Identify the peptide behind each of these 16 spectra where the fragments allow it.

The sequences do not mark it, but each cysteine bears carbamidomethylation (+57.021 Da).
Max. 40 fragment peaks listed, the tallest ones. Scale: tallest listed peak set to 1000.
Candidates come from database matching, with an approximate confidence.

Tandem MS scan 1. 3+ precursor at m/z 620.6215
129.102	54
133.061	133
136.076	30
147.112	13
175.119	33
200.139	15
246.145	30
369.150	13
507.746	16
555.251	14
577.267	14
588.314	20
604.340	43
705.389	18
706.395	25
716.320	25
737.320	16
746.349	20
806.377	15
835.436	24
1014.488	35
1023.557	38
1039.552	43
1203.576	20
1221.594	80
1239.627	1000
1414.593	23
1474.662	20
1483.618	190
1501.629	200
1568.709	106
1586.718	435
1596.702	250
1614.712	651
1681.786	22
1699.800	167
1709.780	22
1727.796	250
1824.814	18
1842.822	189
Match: not identified

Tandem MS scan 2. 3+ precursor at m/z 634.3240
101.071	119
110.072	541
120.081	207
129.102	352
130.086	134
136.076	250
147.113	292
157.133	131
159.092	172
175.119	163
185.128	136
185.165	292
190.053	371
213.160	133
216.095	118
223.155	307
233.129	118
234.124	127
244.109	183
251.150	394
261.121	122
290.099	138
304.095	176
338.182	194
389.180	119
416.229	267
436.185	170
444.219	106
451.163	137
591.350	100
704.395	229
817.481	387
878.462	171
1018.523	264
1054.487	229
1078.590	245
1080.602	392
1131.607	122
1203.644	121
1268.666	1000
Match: no peptide assigned

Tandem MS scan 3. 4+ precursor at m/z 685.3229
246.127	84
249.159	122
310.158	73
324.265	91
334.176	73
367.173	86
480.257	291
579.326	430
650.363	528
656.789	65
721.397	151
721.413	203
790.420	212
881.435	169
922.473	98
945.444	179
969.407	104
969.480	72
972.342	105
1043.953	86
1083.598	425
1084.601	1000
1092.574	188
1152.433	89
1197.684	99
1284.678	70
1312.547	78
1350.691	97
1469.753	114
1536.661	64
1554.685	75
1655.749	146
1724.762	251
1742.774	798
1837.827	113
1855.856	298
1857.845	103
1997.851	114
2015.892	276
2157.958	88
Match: GSGVCHDDSGPTVNATTIDELHSLQK
Est. probability: 60%
Annotated peaks:
ion	m/z
b10	972.342
b12-H2O	1152.433
y11	1284.678
y13	1469.753

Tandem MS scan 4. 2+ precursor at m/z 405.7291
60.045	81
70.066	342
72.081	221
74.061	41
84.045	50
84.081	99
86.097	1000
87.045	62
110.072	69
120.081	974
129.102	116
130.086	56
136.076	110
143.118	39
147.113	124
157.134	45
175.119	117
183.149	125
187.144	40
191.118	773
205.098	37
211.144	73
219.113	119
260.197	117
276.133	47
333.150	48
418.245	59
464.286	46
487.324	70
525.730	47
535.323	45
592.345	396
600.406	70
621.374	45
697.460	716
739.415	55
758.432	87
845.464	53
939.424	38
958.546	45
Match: AFGAGFLK
Est. probability: 95%
Annotated peaks:
ion	m/z
imm K-NH3	84.081
imm L/I	86.097
imm F	120.081
y1-H2O	129.102
y1-NH3	130.086
y1	147.113
a2	191.118
internal FG	205.098
b2	219.113
y2	260.197
b3	276.133
y4	464.286
y5	535.323
y6	592.345
y7	739.415

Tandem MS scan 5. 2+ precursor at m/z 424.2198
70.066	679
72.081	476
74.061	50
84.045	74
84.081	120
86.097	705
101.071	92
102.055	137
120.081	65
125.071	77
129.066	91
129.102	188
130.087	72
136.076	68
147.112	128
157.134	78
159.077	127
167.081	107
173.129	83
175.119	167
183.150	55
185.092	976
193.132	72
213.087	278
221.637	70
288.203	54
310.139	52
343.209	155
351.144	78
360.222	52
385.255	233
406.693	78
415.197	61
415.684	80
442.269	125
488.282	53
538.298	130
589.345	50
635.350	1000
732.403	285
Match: DPPLYSR
Est. probability: 45%
Annotated peaks:
ion	m/z
imm P	70.066
imm L/I	86.097
imm Y	136.076
y1	175.119
a2	185.092
b2	213.087
b3	310.139
y4	538.298
y5	635.350
y6	732.403

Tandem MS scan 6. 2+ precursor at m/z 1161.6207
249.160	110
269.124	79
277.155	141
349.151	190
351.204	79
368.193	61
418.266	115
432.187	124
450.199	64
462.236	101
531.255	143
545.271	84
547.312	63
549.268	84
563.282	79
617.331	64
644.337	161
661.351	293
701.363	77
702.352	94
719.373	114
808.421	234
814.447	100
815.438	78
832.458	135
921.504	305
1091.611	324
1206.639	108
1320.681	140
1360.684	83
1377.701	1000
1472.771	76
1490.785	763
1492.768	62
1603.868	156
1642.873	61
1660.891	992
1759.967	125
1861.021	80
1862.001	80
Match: no peptide assigned

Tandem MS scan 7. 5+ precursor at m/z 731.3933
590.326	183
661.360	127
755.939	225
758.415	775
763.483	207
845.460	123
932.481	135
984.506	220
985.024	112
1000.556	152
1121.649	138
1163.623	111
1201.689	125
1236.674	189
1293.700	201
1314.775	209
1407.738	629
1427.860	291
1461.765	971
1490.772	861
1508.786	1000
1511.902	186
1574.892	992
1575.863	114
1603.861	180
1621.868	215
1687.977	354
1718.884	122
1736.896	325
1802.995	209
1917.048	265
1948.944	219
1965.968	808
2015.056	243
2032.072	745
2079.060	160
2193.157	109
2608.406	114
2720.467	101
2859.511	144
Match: not identified

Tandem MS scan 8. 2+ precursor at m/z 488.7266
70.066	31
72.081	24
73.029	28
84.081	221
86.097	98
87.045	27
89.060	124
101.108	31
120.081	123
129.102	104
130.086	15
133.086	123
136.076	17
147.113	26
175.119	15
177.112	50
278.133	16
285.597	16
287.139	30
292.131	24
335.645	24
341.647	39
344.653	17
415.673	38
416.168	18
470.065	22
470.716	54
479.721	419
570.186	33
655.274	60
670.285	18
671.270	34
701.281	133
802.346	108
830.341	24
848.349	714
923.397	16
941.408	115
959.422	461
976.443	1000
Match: none found

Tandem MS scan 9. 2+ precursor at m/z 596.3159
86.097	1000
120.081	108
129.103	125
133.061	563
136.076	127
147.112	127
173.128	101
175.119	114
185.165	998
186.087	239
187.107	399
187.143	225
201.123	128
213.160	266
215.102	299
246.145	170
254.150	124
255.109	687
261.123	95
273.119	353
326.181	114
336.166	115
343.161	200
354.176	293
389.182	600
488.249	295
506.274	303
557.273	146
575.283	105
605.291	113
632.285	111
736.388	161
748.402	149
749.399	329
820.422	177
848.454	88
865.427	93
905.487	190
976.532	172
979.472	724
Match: none found

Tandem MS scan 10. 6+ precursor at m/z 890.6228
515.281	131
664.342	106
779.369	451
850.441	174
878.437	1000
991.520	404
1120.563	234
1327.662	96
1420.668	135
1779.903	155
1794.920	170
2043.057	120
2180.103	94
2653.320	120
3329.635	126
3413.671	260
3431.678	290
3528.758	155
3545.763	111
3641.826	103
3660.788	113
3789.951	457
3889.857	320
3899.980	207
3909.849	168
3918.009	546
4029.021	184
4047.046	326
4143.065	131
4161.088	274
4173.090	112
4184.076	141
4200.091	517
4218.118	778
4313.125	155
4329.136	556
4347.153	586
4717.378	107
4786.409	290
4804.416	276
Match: no reliable match

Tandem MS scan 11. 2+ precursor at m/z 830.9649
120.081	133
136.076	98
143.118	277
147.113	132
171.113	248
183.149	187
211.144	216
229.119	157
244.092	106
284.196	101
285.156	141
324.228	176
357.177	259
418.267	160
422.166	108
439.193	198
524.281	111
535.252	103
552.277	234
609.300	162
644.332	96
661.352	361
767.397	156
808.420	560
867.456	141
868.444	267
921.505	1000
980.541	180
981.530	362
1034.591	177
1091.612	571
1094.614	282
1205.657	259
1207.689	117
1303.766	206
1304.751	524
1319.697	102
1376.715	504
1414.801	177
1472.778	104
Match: unknown

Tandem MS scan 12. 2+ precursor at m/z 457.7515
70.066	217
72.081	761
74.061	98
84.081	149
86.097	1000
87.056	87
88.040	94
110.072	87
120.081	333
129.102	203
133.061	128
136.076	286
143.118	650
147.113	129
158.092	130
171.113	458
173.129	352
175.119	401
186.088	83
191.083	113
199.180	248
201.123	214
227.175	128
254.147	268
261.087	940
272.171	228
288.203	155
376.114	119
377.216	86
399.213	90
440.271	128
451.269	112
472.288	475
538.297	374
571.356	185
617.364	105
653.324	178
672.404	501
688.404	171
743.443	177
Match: unknown

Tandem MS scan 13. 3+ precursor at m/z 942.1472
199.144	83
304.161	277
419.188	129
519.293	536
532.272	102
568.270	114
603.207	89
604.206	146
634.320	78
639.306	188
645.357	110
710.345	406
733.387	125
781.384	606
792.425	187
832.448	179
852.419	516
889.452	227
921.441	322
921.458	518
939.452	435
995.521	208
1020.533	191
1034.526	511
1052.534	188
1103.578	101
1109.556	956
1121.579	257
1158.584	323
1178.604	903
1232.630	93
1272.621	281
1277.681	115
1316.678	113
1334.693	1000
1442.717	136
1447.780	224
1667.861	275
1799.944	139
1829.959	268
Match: no confident match

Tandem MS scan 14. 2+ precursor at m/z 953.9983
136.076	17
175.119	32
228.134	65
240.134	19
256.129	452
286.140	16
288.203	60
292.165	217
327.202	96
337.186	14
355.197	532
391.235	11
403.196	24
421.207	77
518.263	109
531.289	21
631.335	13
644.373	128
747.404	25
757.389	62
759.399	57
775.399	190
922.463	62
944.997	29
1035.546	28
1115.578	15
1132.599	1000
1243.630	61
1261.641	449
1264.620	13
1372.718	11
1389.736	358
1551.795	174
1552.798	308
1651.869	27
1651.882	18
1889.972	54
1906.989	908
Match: unidentified

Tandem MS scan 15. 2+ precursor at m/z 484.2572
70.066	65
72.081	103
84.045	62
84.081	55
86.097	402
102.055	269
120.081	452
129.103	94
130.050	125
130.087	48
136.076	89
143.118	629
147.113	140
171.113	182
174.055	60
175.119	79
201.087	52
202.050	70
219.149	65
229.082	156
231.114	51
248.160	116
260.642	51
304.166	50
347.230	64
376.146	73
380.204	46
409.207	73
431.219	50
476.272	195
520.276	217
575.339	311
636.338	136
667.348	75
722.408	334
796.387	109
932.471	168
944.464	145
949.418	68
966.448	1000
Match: unidentified

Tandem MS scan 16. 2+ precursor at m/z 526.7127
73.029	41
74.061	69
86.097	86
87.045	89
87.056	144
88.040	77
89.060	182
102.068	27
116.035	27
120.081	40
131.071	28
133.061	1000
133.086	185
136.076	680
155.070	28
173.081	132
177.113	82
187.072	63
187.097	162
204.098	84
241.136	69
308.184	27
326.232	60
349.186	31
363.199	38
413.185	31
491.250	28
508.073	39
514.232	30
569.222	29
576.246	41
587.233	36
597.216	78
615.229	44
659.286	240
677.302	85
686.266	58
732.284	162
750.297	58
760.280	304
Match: no confident match

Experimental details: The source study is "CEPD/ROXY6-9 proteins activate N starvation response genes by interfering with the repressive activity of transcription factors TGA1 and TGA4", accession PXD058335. In terms of species, the sample is from Arabidopsis thaliana. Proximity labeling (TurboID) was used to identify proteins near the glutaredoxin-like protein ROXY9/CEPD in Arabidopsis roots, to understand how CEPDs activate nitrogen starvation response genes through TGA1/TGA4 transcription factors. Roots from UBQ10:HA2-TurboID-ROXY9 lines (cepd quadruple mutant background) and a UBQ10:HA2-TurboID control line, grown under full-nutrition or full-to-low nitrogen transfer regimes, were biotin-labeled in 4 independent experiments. Protease for the digest: trypsin. Run on Q Exactive HF. Fragment m/z values are singly charged equivalents where a charge could be assigned, and as recorded otherwise.